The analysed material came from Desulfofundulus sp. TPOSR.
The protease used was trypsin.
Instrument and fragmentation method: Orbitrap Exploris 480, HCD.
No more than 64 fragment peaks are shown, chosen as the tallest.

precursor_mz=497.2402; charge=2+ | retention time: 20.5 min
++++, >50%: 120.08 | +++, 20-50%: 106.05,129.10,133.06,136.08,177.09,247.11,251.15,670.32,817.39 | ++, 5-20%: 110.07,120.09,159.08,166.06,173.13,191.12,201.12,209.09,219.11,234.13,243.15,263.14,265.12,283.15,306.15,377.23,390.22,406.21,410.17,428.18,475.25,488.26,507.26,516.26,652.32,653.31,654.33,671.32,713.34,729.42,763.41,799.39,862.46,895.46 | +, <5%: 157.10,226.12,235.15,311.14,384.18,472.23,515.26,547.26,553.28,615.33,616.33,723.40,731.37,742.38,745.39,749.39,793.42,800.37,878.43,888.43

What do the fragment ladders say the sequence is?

Neutral precursor mass: 992.466 Da, from m/z 497.2402 at charge 2+.

Reading from the N-terminal end, the b series starts at a proton (1.007):
b2 243.15: +242.14 = a gap, perhaps E + L/I, or K + N
b3 406.21: +163.06 = Y
b4 507.26: +101.05 = T
b5 670.32: +163.06 = Y
b6 817.39: +147.07 = F
b7 888.43: +71.04 = A
Final b -> MH+ less water: 87.03 = S

So far the sequence reads [242.14]YTYFAS, with masses in place of the unread parts.

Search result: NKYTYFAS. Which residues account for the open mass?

NK accounts for the 242.14 gap (calc. 242.138).
Calculated mass 992.460 Da; observed 992.466 Da.

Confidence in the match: high
Fragment assignments:
mz,ion
106.05,y1
120.08,imm(F)
136.08,imm(Y)
159.08,y2-H2O
177.09,y2
191.12,int. FA-CO
219.11,int. FA
226.12,b2-NH3
243.15,b2
265.12,int. YT
283.15,int. YF-CO
306.15,y3-H2O
311.14,int. YF
406.21,b3
410.17,int. YTY-H2O
428.18,int. YTY
507.26,b4
652.32,b5-H2O
670.32,b5
799.39,b6-H2O
817.39,b6
888.43,b7